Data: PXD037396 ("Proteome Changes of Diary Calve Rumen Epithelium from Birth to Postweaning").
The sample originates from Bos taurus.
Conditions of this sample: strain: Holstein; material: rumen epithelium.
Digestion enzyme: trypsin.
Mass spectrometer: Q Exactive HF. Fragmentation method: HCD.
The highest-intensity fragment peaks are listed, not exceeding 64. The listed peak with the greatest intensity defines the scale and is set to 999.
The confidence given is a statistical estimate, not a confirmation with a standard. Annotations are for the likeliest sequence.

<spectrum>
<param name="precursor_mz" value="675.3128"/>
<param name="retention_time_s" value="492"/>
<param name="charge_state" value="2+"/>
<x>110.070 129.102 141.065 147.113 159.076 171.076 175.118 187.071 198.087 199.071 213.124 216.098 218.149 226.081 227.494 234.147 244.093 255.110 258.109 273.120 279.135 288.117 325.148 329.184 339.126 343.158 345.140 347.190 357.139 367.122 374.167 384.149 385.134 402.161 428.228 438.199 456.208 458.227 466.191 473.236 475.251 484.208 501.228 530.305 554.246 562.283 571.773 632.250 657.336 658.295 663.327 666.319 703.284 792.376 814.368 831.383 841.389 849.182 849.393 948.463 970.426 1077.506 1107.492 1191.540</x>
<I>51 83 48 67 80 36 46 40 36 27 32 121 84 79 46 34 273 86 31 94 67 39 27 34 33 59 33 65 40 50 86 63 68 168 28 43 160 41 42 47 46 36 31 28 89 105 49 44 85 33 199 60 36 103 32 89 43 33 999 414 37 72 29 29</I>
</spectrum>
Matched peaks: 129.102 y1-H2O, 141.065 b2-H2O, 147.113 y1, 159.076 b2, 187.071 int(GE), 198.087 int(TN-H2O), 216.098 int(TN), 218.149 y2, 226.081 int(NE-H2O), 244.093 int(NE), 255.110 b3-H2O, 258.109 int(QE), 273.120 b3, 288.117 int(GET), 325.148 int(NEV-H2O), 329.184 y3-H2O, 343.158 int(NEV), 345.140 int(TNE), 347.190 y3, 374.167 a4, 384.149 b4-H2O, 385.134 b4-NH3, 402.161 b4, 458.227 y4-NH3, 473.236 a5, 475.251 y4, 484.208 b5-NH3, 501.228 b5, 562.283 y5, 663.327 y6, 792.376 y7, 831.383 y8-H2O, 849.393 y8, 948.463 y9, 1077.506 y10, 1191.540 y11
Best hit: GTNEVGETSQEAK (99%)
Modified residues: none
Elemental formula: C53H88N16O25
Precursor mass error: +0.3 ppm
Matched intensity: 75%
Order not fixed by the main ion series: G1-T2